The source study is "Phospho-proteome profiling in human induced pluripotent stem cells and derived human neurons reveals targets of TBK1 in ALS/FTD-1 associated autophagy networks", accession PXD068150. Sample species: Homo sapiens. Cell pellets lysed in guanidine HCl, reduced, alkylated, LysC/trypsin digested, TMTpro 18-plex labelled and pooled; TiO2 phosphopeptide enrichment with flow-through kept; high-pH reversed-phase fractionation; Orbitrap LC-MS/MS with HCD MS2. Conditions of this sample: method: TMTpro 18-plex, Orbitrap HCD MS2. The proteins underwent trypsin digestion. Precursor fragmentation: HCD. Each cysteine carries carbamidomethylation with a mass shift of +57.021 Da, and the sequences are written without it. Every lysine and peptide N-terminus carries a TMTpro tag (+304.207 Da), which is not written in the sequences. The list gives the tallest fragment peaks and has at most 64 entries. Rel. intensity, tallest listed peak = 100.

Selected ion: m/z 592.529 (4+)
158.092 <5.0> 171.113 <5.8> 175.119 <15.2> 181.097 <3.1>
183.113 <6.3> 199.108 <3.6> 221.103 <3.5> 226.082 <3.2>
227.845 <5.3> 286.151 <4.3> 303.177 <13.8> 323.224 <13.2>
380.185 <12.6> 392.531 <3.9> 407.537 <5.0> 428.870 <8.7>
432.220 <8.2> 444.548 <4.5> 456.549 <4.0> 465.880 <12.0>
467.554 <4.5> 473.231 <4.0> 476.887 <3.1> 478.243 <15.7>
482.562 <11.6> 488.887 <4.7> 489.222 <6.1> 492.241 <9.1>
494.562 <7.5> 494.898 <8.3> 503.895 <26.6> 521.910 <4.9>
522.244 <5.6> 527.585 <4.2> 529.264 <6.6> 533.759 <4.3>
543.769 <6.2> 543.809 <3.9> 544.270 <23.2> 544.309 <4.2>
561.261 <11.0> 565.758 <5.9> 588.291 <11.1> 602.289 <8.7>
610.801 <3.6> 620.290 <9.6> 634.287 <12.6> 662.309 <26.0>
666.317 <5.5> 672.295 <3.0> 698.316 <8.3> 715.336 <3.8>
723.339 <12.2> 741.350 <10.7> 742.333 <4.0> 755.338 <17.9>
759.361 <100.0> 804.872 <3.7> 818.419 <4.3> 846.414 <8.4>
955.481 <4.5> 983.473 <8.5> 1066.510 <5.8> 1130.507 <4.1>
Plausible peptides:
1. Q[Ammonia-loss]VDSEHM[Oxidation]HQNVPTEEQR	0.70
Observed mass: 2366.087 Da
Annotated peaks: y1-NH3 at 158.092 | PT-CO internal at 171.113 | y1 at 175.119 | PT-H2O internal at 181.097 | PT internal at 199.108 | y2-NH3 at 286.151 | y2 at 303.177 | y6++ at 380.185 | y3 at 432.220 | b9+++ at 465.880 | b6++ at 492.241 | b10+++ at 503.895 | y4 at 561.261 | b7++ at 565.758 | b8++ at 634.287 | y5 at 662.309 | b9++ at 698.316 | y6-H2O at 741.350 | y6-NH3 at 742.333 | b10++ at 755.338 | y6 at 759.361 | b11++ at 804.872 | a5 at 818.419 | b5 at 846.414 | a6 at 955.481 | b6 at 983.473 | b7-CH4SO at 1066.510 | b7 at 1130.507